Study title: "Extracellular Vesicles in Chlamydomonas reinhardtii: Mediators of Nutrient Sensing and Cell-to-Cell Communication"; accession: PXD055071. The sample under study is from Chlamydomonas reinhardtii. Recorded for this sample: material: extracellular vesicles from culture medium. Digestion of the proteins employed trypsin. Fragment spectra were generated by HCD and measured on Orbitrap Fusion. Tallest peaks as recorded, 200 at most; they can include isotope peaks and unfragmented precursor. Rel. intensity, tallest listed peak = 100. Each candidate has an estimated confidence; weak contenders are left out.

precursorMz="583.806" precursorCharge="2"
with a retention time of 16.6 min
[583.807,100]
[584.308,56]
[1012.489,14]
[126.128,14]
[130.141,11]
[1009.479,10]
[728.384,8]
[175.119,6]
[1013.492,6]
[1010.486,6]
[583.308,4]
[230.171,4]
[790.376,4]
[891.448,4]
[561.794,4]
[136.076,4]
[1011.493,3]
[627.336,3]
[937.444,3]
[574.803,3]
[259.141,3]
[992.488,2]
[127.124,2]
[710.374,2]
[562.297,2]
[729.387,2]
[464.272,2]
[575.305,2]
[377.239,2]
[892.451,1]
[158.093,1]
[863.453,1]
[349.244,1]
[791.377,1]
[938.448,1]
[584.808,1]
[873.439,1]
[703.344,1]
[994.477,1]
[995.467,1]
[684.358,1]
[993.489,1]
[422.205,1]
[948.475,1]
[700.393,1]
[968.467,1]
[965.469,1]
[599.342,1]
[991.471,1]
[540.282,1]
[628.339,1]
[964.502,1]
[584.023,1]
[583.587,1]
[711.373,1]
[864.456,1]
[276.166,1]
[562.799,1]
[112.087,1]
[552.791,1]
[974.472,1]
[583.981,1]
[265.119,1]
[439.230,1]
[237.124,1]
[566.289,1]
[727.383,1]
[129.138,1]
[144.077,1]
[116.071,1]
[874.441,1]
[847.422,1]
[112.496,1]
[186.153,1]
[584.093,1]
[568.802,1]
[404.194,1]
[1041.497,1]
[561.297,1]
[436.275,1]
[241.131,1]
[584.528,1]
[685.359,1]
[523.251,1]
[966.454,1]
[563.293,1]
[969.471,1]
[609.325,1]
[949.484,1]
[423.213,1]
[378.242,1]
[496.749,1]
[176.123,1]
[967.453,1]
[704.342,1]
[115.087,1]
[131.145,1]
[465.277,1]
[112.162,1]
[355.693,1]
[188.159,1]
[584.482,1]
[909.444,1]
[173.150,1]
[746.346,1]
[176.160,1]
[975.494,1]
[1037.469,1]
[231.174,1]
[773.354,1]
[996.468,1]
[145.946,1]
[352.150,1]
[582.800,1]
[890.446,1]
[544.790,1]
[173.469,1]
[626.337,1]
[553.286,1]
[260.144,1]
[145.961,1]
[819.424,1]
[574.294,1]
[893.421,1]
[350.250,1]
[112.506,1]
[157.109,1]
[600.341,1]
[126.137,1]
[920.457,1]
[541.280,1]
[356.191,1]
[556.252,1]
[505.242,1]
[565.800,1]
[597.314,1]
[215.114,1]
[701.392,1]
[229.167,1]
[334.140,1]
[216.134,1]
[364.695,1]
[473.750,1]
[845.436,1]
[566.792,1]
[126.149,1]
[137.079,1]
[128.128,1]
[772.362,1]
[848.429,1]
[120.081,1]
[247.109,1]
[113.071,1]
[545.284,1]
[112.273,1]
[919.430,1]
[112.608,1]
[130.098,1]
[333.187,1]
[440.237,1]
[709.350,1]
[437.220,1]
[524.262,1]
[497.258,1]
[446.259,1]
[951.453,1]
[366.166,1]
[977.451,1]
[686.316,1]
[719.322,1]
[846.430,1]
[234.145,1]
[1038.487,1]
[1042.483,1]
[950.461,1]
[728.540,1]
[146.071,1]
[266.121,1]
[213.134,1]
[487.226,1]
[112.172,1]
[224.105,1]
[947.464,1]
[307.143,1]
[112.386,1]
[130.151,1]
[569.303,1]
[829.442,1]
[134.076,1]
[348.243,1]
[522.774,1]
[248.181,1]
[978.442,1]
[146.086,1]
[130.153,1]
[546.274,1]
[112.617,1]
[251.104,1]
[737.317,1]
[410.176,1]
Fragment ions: 583.807 prec++, 126.128 reporter ion, 130.141 reporter ion, 728.384 b4+, 175.119 y1+, 230.171 cleaved tag, 790.376 y6+, 891.448 b5+, 136.076 imm Y, 627.336 b3+, 574.803 prec-H2O++, 259.141 y2-NH3+, 992.488 b6+, 127.124 reporter ion, 710.374 b4-H2O+, 729.387 b4+ isotope, 464.272 b2+, 575.305 prec-H2O++ isotope, 377.239 b1+, 892.451 b5+ isotope, 158.093 y1-NH3+, 863.453 a5+, 349.244 a1+, 791.377 y6+ isotope, 873.439 b5-H2O+, 703.344 y5+, 993.489 b6+ isotope, 422.205 y3-NH3+, 700.393 a4+, 599.342 a3+, 540.282 y4+, 628.339 b3+ isotope, 964.502 a6+, 711.373 b4-H2O+ isotope, 864.456 a5+ isotope, 276.166 y2+, 112.087 imm R-NH3, 265.119 internal YT, 439.230 y3+, 237.124 internal YT-CO, 129.138 reporter ion, 874.441 b5-H2O+ isotope, 436.275 a2+, 523.251 y4-NH3+, 609.325 b3-H2O+, 378.242 b1+ isotope, 176.123 y1+ isotope, 704.342 y5+ isotope, 131.145 reporter ion, 465.277 b2+ isotope, 231.174 cleaved tag isotope, 773.354 y6-NH3+, 352.150 internal SYT, 260.144 y2-NH3+ isotope, 350.250 a1+ isotope, 157.109 y1-H2O+, 600.341 a3+ isotope, 701.392 a4+ isotope, 334.140 internal SYT-H2O, 137.079 imm Y isotope, 128.128 reporter ion, 772.362 y6-H2O+, 120.081 imm F, 247.109 internal YT-H2O, 440.237 y3+ isotope, 446.259 b2-H2O+, 366.166 internal TYT, 686.316 y5-NH3+, 266.121 internal YT isotope, 251.104 internal SY
Shortlist:
1) (+229.16)-FSYTYTR	near certain, 99%
Modifications: a TMT 6/10/11-plex tag on the N-terminus
Matched intensity: 59%
Bond coverage: 6 of 6